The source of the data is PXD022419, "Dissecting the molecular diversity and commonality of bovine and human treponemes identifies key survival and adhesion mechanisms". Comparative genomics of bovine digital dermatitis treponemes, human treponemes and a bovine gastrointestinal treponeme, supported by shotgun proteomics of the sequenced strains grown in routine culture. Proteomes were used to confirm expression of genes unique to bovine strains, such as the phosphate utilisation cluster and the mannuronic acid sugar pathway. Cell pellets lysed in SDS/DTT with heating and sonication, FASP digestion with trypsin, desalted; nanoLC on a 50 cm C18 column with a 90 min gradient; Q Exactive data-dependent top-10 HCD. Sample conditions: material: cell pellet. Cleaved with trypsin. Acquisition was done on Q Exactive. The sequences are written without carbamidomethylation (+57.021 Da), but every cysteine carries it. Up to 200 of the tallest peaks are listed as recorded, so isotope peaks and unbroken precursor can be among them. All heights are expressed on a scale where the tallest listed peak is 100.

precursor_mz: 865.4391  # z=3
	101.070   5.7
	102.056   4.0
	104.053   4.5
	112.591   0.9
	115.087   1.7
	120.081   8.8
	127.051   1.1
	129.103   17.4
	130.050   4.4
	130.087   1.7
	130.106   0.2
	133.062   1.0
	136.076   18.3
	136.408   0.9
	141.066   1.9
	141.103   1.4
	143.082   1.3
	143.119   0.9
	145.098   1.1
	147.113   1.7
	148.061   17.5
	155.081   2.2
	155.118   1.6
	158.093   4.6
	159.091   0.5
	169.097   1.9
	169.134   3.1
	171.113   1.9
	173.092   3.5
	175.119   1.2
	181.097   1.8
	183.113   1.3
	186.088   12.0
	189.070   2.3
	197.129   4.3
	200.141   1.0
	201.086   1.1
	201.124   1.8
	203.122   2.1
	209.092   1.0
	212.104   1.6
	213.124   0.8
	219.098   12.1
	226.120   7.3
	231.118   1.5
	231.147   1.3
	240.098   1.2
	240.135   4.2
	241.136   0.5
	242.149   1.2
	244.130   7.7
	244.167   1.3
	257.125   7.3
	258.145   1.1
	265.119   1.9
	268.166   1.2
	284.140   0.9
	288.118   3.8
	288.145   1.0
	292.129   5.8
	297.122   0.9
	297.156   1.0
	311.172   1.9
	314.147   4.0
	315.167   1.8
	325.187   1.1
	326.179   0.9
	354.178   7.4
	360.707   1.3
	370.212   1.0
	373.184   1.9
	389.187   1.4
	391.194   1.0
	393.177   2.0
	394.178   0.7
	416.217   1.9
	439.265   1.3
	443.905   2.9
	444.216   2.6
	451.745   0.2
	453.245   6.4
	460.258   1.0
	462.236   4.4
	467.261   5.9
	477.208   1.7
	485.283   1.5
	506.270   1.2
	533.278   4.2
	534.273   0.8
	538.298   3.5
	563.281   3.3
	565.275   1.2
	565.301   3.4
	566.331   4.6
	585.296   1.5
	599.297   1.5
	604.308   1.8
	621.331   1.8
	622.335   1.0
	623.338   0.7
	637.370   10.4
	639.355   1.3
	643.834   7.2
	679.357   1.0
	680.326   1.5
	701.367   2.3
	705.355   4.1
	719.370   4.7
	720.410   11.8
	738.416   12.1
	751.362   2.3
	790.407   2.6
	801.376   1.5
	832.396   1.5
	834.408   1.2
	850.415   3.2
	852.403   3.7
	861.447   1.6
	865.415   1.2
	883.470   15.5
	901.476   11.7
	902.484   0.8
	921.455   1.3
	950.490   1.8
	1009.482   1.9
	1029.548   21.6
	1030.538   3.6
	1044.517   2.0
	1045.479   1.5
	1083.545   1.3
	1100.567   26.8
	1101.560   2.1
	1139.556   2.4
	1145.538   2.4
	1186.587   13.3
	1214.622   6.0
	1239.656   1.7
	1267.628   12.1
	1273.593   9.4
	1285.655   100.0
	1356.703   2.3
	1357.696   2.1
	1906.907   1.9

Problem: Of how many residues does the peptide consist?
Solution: The peptide is 26 residues long.

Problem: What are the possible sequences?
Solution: VPAGQLATYQANAAVMGVTADKFAAE
Estimated probability: 98%

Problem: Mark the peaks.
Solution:
148.061	y1+
219.098	y2+
565.301	y5+
680.326	y6+
751.362	y7+
852.403	y8+
1139.556	y11+
197.129	b2+
268.166	b3+
325.187	b4+
453.245	b5+
566.331	b6+
637.370	b7+
738.416	b8+
901.476	b9+
1029.548	b10+
1100.567	b11+
1214.622	b12+
1285.655	b13+
1356.703	b14+
130.050	y1-H2O+
201.086	y2-H2O+
834.408	y8-H2O+
720.410	b8-H2O+
883.470	b9-H2O+
1083.545	b11-NH3+
1267.628	b13-H2O+
169.134	a2+
115.087	internal AA-CO
141.103	internal PA-CO
143.082	internal AA
143.119	internal AV-CO
145.098	internal AT-CO
155.081	internal AT-H2O
158.093	internal GQ-CO
169.097	internal PA
171.113	internal AV
173.092	internal AT
183.113	internal VT-H2O
186.088	internal GQ
189.070	internal MG
201.124	internal VT
203.122	internal VM-CO
226.120	internal PAG
231.118	internal VM
240.135	internal GVT-H2O
242.149	internal QL
244.130	internal DK
257.125	internal AGQ
258.145	internal GVT
265.119	internal TY
288.118	internal TAD
292.129	internal YQ
314.147	internal QAN
315.167	internal ADK
354.178	internal PAGQ
370.212	internal AGQL
389.187	internal MGVT
393.177	internal TYQ
416.217	internal TADK
462.236	internal ADKF
467.261	internal PAGQL
477.208	internal YQAN
538.298	internal PAGQLA
101.070	imm Q
102.056	imm E
104.053	imm M
120.081	imm F
136.076	imm Y
241.136	internal GVT-H2O M+1
394.178	internal TYQ M+1
902.484	b9+ M+1
1357.696	b14+ M+1

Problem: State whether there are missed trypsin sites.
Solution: 1; cleavage was missed after K22.

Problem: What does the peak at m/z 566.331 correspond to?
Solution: The identity of the m/z 566.331 peak is b6+: the first 6 residues (VPAGQL), charge 1+.

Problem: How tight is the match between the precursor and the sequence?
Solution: m/z (calc) = 865.4355; error = +4.2 ppm.